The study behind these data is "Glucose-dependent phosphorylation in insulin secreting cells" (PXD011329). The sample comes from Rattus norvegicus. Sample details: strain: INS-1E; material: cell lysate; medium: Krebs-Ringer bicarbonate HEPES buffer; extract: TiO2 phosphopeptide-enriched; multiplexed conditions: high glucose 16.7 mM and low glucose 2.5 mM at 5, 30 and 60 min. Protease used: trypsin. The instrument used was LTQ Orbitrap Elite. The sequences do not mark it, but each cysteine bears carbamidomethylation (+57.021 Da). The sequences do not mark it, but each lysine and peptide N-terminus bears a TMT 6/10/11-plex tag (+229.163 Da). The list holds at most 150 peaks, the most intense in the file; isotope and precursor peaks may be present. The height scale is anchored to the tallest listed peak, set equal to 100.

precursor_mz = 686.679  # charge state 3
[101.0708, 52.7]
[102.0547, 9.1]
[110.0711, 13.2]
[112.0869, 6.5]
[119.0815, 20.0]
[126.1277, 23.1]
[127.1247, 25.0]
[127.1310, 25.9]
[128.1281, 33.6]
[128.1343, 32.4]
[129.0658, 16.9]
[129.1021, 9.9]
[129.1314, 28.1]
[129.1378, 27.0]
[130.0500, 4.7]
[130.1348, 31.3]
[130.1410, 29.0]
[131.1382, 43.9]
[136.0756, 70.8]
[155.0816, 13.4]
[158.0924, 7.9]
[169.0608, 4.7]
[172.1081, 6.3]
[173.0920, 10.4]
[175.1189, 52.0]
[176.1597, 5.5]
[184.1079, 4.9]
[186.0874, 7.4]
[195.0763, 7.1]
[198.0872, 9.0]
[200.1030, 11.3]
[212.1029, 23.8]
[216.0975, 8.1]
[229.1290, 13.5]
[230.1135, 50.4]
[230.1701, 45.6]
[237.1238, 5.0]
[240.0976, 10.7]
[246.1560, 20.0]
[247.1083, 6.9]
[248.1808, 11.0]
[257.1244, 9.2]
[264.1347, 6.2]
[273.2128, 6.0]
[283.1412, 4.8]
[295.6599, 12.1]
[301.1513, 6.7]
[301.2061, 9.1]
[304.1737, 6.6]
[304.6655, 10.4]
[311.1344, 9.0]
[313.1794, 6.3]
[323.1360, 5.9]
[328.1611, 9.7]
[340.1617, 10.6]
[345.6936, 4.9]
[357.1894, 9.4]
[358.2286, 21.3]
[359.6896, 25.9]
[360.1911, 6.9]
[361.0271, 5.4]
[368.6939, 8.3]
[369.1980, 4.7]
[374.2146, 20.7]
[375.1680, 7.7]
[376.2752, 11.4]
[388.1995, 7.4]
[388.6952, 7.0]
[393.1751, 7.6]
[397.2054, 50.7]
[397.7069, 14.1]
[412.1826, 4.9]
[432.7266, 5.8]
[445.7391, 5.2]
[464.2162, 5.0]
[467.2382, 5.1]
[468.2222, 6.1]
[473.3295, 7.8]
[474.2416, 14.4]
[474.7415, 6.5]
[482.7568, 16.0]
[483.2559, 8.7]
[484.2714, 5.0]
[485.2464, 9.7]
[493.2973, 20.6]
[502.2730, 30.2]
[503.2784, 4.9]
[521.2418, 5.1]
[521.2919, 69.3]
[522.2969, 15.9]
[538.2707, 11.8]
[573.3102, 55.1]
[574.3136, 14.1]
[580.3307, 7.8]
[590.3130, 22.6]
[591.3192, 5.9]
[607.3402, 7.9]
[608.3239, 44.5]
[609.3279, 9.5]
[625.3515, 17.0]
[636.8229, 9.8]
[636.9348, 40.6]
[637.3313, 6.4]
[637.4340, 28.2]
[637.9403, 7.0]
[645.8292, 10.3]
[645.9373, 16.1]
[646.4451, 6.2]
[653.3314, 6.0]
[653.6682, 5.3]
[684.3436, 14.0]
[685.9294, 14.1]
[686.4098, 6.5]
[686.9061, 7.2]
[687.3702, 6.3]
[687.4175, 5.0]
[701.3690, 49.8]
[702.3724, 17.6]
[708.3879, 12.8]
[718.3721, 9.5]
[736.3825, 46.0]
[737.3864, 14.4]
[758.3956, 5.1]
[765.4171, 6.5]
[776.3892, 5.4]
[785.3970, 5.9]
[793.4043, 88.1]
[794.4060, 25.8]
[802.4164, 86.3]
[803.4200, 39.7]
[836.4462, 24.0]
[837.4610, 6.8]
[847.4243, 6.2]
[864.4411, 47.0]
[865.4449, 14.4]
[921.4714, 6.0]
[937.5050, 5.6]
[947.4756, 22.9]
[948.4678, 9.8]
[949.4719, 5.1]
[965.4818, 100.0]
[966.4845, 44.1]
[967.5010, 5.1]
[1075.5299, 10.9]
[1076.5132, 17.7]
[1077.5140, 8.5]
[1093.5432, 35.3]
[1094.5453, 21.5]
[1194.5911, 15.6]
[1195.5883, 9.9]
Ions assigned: imm Q = 101.07; imm R-NH3 = 112.09; reporter = 126.13; reporter = 127.12; reporter = 127.13; reporter = 128.13; reporter = 128.13; int GA = 129.07; reporter = 129.13; reporter = 129.14; reporter = 130.13; reporter = 130.14; reporter = 131.14; imm Y = 136.08; int AT-H2O = 155.08; y1-NH3 = 158.09; int QA-CO = 172.11; int AT = 173.09; y1 = 175.12; int QG = 186.09; int SQ-H2O = 198.09; int QA = 200.10; int TQ-H2O = 212.10; int SQ = 216.10; y2-NH3 = 229.13; int TQ = 230.11; whole tag = 230.17; y2 = 246.16; int QQ = 257.12; a1 = 273.21; int ATQ-H2O = 283.14; int ATQ = 301.15; b1 = 301.21; int QAQ = 328.16; y3-NH3 = 357.19; b2 = 358.23; y3 = 374.21; int TQY-H2O = 375.17; int TQY = 393.18; int ATQY = 464.22; y8-H2O^2 = 474.24; y8-H2O^2 isotope = 474.74; y4-NH3 = 485.25; a3 = 493.30; y4 = 502.27; y4 isotope = 503.28; b3 = 521.29; b3 isotope = 522.30; y9-H2O^2 = 538.27; y5 = 573.31; y5 isotope = 574.31; a4 = 580.33; b4-H2O = 590.31; b4-H2O isotope = 591.32; b4 = 608.32; b4 isotope = 609.33; y6-NH3 = 684.34; y6 = 701.37; y6 isotope = 702.37; a5 = 708.39; b5-H2O = 718.37; b5 = 736.38; b5 isotope = 737.39; y7-NH3 = 785.40; b6 = 793.40; b6 isotope = 794.41; y7 = 802.42; y7 isotope = 803.42; a7 = 836.45; b7 = 864.44; b7 isotope = 865.44; b8-H2O = 947.48; b8 = 965.48; b8 isotope = 966.48; b9-H2O = 1075.53; b9-NH3 = 1076.51; b9-NH3 isotope = 1077.51; b9 = 1093.54; b9 isotope = 1094.55; y10 = 1194.59; y10 isotope = 1195.59
Match: AGYSQGATQYTQAQQAR
Assignment confidence: very strong
Elemental formula: C84[13C]4H137N26[15N]O30
Calculated monoisotopic mass: 2057.0129 Da
Matched intensity: 75%
From protein: Zinc finger RNA-binding protein (Zfr, Q562A2)
Neutral mass: 2057.015 Da
Order taken from the database: none